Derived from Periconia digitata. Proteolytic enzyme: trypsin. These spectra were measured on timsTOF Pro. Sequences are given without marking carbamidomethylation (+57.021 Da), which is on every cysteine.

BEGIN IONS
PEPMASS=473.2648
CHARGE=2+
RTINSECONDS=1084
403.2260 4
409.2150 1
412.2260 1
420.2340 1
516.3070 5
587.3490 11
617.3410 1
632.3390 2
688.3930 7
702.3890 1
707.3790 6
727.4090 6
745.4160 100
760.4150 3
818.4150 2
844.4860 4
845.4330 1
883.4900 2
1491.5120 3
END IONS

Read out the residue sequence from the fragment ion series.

The neutral mass is 944.515 Da for the 2+ precursor at m/z 473.2648.

y series | from C-terminus | start H2O + H+ (19.018):
y? 403.2260: +384.2082 = residues left unassigned
y? 516.3070: +113.0810 = L/I
y? 587.3490: +71.0420 = A
y? 688.3930: +101.0440 = T
y? 745.4160: +57.0230 = G
y? 844.4860: +99.0700 = V
Remainder from the last y ion to MH+: 101.04 = T

These steps get as far as TVGTAL[384.2082], leaving the gaps open. I and L are not distinguished.

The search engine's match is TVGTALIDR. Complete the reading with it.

IDR accounts for the 384.2082 gap (calc. 384.212).
The peptide's calculated mass is 944.529 Da.

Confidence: very strong
Peak assignments:
403.2260: y3
516.3070: y4
587.3490: y5
688.3930: y6
727.4090: y7-H2O
745.4160: y7
844.4860: y8